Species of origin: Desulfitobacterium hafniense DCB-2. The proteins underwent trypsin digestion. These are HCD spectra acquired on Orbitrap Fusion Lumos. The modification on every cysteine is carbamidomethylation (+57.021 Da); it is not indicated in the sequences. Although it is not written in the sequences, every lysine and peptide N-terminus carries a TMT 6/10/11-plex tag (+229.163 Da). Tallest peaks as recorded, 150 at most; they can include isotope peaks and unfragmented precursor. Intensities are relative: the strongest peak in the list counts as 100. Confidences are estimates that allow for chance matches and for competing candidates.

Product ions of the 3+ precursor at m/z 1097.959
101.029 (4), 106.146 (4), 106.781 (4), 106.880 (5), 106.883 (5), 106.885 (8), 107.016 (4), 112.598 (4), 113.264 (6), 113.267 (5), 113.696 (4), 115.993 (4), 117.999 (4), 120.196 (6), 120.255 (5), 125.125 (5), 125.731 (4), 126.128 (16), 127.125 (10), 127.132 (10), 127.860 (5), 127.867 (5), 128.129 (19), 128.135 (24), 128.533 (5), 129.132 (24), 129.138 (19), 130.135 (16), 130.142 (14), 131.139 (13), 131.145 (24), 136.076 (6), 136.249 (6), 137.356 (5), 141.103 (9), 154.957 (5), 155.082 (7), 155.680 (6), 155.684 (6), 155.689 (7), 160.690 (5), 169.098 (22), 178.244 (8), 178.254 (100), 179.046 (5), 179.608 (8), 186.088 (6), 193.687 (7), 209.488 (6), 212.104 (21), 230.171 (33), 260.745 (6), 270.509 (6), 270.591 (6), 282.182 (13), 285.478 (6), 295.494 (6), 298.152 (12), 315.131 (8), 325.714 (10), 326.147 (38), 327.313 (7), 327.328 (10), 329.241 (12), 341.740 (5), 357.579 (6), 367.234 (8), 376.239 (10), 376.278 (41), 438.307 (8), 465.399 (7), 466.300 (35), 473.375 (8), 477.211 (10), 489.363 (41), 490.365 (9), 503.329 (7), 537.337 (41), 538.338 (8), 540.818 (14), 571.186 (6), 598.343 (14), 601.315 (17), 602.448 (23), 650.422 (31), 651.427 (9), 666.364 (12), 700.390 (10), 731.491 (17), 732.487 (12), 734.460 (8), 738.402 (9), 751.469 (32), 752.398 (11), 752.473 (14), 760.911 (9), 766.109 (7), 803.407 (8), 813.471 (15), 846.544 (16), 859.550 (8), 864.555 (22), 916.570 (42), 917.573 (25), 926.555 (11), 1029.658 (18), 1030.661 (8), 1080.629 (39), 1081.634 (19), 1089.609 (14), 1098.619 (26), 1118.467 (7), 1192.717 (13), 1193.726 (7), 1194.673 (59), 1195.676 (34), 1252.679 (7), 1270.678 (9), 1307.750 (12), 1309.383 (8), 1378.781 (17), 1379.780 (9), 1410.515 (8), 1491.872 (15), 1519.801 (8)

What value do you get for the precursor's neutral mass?
Applying (m/z − 1.00728) × 3 yields 3290.855 Da.

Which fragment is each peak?
126.128 -> reporter ion | 127.125 -> reporter ion | 127.132 -> reporter ion | 128.129 -> reporter ion | 128.135 -> reporter ion | 129.132 -> reporter ion | 129.138 -> reporter ion | 130.135 -> reporter ion | 130.142 -> reporter ion | 131.139 -> reporter ion | 131.145 -> reporter ion | 136.076 -> immonium Y | 141.103 -> internal PA-CO | 155.082 -> internal PG | 169.098 -> internal PA | 186.088 -> internal GQ | 212.104 -> internal NP | 230.171 -> intact tag | 282.182 -> internal PAI | 315.131 -> internal GQE | 325.714 -> b4++ | 326.147 -> internal NPGG | 329.241 -> b1 | 367.234 -> b5-H2O++ | 376.239 -> b5++ | 376.278 -> y1 | 438.307 -> a2 | 466.300 -> b2 | 489.363 -> y2 | 490.365 -> y2 isotope | 537.337 -> b3 | 538.338 -> b3 isotope | 540.818 -> b8++ | 602.448 -> y3 | 650.422 -> b4 | 651.427 -> b4 isotope | 666.364 -> b11-NH3++ | 731.491 -> y4 | 751.469 -> b5 | 752.473 -> b5 isotope | 846.544 -> b6-H2O | 859.550 -> y5 | 864.555 -> b6 | 916.570 -> y6 | 917.573 -> y6 isotope | 1029.658 -> y7 | 1030.661 -> y7 isotope | 1080.629 -> b8 | 1081.634 -> b8 isotope | 1192.717 -> y8 | 1193.726 -> y8 isotope | 1194.673 -> b9 | 1195.676 -> b9 isotope | 1307.750 -> y9 | 1378.781 -> y10 | 1379.780 -> y10 isotope | 1491.872 -> y11

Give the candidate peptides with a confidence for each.
VHALTITDNPGGNPAILADYLGQEILK, probability 0.99

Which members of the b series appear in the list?
b1, b2, b3, b4, b5, b6, b8 and b9.